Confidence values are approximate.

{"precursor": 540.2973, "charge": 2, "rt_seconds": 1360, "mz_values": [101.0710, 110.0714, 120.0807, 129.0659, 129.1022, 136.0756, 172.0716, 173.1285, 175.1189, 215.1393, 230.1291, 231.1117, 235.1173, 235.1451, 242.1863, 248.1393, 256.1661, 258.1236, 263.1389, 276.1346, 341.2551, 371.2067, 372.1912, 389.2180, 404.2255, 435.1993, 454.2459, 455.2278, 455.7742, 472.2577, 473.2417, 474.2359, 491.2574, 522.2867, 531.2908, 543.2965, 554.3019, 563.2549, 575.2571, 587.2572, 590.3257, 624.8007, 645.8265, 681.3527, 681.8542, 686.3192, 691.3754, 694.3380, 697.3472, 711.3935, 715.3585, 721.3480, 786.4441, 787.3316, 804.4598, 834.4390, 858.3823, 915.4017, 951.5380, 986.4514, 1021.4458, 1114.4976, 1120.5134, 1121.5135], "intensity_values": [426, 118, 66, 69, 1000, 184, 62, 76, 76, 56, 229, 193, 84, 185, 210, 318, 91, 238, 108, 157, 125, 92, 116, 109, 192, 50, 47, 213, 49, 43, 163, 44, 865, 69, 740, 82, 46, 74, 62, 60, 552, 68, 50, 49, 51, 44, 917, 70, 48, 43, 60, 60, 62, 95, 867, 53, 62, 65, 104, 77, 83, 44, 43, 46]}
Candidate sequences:
1. QFLTVSGATR 0.99
Elemental formula: C47H78N14O15 | Mass error: +2.7 ppm | Backbone bonds with an ion: 6 of 9 | Species: Akkermansia muciniphila | Residues the ladder does not order: Q1-F2, G7-T9
Peaks accounted for: y7 at 691.38 | y8 at 804.46 | y5 at 491.26 | precursor-H2O++ at 531.29 | y6 at 590.33 | a1 at 101.07 | a2 at 248.14 | b2-H2O at 258.12 | y4 at 404.23 | b4-NH3 at 473.24 | b2 at 276.13 | b3-NH3 at 372.19 | b3 at 389.22 | b3-H2O at 371.21 | y1 at 175.12 | int GA at 129.07 | immonium F at 120.08 | y8-H2O at 786.44 | int LT at 215.14 | y5-NH3 at 474.24 | b4-H2O at 472.26

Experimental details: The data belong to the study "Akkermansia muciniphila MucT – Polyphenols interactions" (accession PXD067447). Species sampled: Akkermansia muciniphila ATCC BAA-835. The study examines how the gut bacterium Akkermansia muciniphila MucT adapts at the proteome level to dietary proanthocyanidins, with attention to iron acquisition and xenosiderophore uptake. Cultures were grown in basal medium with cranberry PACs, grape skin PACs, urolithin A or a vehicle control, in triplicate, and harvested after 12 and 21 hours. Digestion of the proteins employed trypsin. Recorded with HCD fragmentation (instrument: Orbitrap Exploris 480).